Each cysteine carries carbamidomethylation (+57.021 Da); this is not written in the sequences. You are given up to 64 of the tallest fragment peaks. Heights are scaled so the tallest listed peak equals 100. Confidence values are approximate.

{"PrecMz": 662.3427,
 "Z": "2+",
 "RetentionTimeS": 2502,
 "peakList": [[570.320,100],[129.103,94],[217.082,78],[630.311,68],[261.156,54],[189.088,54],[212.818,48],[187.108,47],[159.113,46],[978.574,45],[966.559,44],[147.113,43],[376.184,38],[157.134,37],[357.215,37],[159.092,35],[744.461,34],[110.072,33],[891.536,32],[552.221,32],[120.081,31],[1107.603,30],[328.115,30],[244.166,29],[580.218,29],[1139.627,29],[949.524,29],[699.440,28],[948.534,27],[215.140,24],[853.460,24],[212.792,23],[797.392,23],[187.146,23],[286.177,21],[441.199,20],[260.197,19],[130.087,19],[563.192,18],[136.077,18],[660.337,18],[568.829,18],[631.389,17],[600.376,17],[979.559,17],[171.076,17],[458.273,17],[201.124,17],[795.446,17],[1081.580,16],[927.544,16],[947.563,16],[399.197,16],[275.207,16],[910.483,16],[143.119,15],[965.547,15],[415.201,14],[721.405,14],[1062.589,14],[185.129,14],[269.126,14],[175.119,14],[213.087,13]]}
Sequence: SEESFIENLKK
Confidence: confident, 99%
Molecular formula: C58H94N14O21 | Mass error: -0.7 ppm | Matched intensity: 30% | Backbone bonds with an ion: 7 of 10 | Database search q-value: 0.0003 | Taxon: Danio rerio | Measured neutral mass: 1322.671 Da | Peptide ends: one end was not made by the enzyme | Order not fixed by the main ion series: S1-E2, E7-L9
Peak annotations:
120.08	F immonium
129.10	y1-H2O
130.09	y1-NH3
147.11	y1
189.09	a2
217.08	b2
275.21	y2
328.12	b3-H2O
580.22	b5
631.39	y5
744.46	y6
891.54	y7
978.57	y8
1107.60	y9

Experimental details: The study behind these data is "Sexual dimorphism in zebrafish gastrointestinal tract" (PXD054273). organism=Danio rerio. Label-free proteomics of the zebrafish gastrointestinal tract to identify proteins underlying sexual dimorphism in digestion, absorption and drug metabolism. Recorded for this sample: material: gastrointestinal tract. The enzyme used for digestion was trypsin. Instrument and fragmentation method: Q Exactive HF, HCD.